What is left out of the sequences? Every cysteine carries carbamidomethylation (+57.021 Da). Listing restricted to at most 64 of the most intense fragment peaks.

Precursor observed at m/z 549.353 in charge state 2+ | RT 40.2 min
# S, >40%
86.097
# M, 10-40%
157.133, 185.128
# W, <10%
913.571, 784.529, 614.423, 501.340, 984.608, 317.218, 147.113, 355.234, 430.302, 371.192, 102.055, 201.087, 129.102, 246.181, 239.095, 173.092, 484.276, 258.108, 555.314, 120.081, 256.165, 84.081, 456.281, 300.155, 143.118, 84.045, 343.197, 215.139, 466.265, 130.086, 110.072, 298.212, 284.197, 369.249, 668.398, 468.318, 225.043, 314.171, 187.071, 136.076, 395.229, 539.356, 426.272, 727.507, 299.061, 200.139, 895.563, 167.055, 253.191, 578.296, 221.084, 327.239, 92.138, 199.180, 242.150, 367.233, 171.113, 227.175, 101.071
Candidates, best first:
1. IAEGIIALAVK, secure, 99%
PTMs: none
Backbone bonds with an ion: 10 of 10
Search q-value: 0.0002
From protein: Large ribosomal subunit protein bL17 (rplQ, C7GCX2)
Protein's organism: Roseburia intestinalis
Residues whose order the peaks leave open: none
Fragment annotation: 84.045 (immonium E-H2O), 84.081 (immonium K-NH3), 86.097 (immonium L/I), 102.055 (immonium E), 129.102 (y1-H2O), 130.086 (y1-NH3), 143.118 (GI-CO internal), 147.113 (y1), 157.133 (a2), 171.113 (GI internal), 173.092 (AE-CO internal), 185.128 (b2), 187.071 (EG internal), 199.180 (II-CO internal), 201.087 (AE internal), 227.175 (II internal), 246.181 (y2), 256.165 (ALA internal), 258.108 (AEG internal), 284.197 (GII internal), 298.212 (IIA internal), 300.155 (EGI internal), 314.171 (b3), 317.218 (y3), 343.197 (a4), 355.234 (GIIA internal), 369.249 (IALA internal), 371.192 (b4), 430.302 (y4), 456.281 (a5), 466.265 (b5-H2O), 484.276 (b5), 501.340 (y5), 614.423 (y6), 668.398 (b7), 727.507 (y7), 784.529 (y8), 895.563 (y9-H2O), 913.571 (y9), 984.608 (y10)

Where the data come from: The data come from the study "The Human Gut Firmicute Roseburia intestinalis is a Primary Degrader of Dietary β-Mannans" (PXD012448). The biological source of the sample is Roseburia intestinalis L1-82. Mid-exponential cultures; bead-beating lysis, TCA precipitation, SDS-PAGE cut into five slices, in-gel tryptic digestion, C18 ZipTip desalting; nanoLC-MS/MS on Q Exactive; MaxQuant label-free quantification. Sample details: strain: L1-82; genome: PRJNA30005; medium: YCFA with 0.5% acetylated galactoglucomannan; time: mid-exponential phase. The peptides come from proteins digested with trypsin. Setup: Q Exactive, HCD.